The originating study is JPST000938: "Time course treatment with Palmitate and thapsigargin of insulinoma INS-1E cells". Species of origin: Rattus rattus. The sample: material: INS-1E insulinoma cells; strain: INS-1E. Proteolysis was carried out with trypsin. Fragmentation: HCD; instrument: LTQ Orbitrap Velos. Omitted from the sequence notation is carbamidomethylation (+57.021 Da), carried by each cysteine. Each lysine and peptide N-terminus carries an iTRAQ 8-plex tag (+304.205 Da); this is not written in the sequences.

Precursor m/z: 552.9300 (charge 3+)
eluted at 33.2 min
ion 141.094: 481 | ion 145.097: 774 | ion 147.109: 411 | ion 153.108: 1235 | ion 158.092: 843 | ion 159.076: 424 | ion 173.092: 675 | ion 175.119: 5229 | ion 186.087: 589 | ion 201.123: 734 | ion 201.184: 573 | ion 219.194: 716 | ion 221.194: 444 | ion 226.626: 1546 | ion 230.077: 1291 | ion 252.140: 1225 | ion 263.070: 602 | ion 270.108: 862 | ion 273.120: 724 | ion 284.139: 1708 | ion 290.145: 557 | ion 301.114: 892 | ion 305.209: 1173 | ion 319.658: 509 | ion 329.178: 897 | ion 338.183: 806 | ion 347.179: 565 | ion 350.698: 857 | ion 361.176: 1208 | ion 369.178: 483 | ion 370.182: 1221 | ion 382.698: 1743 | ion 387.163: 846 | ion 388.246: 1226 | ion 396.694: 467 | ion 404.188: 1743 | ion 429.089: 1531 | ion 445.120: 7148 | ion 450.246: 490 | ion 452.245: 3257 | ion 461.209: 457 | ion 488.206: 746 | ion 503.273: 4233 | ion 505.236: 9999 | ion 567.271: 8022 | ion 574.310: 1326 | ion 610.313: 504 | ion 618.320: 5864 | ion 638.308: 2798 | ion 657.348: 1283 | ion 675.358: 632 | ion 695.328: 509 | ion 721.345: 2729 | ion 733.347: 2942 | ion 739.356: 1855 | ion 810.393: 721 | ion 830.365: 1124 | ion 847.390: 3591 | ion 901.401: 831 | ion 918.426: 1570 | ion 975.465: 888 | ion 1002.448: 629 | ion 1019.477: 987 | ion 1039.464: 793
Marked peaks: y1 +R (175.12), y2 +D (290.15), y3 +N (404.19), y4 +T (505.24), y5 +I (618.32), y6 +D (733.35), y7 +N (847.39), y8 +A (918.43), y9 +T (1019.48), b1 +M[Oxidation] (452.25), b2 +D (567.27), b3 +A (638.31), b4 +T (739.36), b5 +A (810.39), b7 +ND (1039.46), y1-NH3 (158.09), y2-NH3 (273.12), y3-NH3 (387.16), y4-NH3 (488.21), y7-NH3 (830.37), y8-NH3 (901.40), y9-NH3 (1002.45), b2-CH4SO (503.27), b3-CH4SO (574.31), b4-CH4SO (675.36), b4-H2O (721.35), b7-CH4SO (975.47), a3 (610.31), internal AT-CO (145.10), internal AT (173.09), internal AN (186.09), internal ND (230.08), internal AND (301.11), internal ITN (329.18), intact tag (305.21)
Top hit: M[Oxidation]DATANDITNDR - 0.99
Mods: oxidation on M1; Calculated monoisotopic mass: 1655.7728 Da; Matched intensity: 70%; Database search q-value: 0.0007; Measured neutral mass: 1655.768 Da